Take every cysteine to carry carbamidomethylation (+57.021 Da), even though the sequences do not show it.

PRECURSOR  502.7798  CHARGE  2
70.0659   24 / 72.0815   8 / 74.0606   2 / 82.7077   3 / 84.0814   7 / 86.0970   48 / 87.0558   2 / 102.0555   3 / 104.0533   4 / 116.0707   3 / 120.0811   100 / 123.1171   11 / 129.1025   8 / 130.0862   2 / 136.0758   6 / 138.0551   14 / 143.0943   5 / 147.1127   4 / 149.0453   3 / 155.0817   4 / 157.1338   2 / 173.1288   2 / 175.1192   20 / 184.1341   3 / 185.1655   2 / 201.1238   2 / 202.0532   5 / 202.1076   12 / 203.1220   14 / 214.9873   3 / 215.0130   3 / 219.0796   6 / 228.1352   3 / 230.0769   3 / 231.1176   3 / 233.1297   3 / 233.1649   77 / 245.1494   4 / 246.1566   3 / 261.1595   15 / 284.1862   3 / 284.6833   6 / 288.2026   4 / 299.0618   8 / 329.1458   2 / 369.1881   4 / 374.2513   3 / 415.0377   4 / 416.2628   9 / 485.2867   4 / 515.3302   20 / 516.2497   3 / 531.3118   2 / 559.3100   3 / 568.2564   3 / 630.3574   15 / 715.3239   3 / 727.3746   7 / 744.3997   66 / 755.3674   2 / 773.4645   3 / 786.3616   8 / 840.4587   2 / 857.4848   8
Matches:
#1 FLNDVQIR, firm, 99%
Modified residues: none
Calculated mass: 1003.5451 Da
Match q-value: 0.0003
Source protein: Uncharacterized protein (Esi_0417_0002, D7G0Q4)
Position in protein: 128-135
Taxon: Ectocarpus siliculosus
Order not fixed by the main ion series: none
Explained peaks:
mz,ion
175.12,y1
288.20,y2
416.26,y3
515.33,y4
630.36,y5
744.40,y6
857.48,y7
261.16,b2
727.37,y6-NH3
840.46,y7-NH3
233.16,a2
228.14,internal LN
230.08,internal ND
329.15,internal NDV
72.08,Imm-V
86.10,Imm-L/I
87.06,Imm-N
120.08,Imm-F

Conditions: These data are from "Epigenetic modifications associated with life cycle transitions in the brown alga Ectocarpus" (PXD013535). Taxonomy: Ectocarpus siliculosus. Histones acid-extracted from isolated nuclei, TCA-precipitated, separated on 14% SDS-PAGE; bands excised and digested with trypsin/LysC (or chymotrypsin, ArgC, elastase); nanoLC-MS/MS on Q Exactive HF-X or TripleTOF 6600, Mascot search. The sample: strain: Ec32; material: histones from isolated nuclei; extract: acid-extracted histones, SDS-PAGE gel band, protease digest. Proteins were cut into peptides with trypsin. Peptides were fragmented with HCD and the spectra were recorded on Q Exactive HF-X.